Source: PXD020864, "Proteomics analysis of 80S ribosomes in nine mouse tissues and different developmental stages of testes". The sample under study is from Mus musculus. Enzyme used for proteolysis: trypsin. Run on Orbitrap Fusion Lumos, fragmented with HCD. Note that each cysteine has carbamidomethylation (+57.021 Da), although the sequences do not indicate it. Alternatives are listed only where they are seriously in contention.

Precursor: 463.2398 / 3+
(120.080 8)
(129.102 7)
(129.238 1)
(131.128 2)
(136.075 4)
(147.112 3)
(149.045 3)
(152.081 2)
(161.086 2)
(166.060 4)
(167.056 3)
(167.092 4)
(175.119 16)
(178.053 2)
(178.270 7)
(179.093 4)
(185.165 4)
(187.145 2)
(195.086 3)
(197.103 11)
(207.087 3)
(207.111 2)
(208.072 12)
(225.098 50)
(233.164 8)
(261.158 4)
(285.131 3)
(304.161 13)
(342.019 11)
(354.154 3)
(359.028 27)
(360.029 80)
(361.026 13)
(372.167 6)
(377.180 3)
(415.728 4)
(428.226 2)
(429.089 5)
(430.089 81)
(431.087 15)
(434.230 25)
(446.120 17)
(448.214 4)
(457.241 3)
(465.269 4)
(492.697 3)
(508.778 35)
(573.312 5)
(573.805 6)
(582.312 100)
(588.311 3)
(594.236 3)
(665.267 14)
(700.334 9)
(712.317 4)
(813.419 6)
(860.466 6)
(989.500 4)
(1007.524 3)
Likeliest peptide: SHFSVIGAREER, probability 0.99
Molecular formula: C59H94N20O19; Mass error: -2.0 ppm; Backbone bonds with an ion: 6 of 11; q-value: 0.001; Taxon: Mus musculus
Ion assignments:
m/z 120.08: imm(F)
m/z 175.12: y1
m/z 197.10: a2
m/z 207.09: b2-18
m/z 225.10: b2
m/z 304.16: y2
m/z 354.15: b3-18
m/z 372.17: b3
m/z 415.73: y7^2
m/z 434.23: y11^3
m/z 457.24: p-18^3
m/z 508.78: y9^2
m/z 573.31: y10-18^2
m/z 573.81: y10-17^2
m/z 582.31: y10^2
m/z 700.33: y6-17
m/z 813.42: y7-17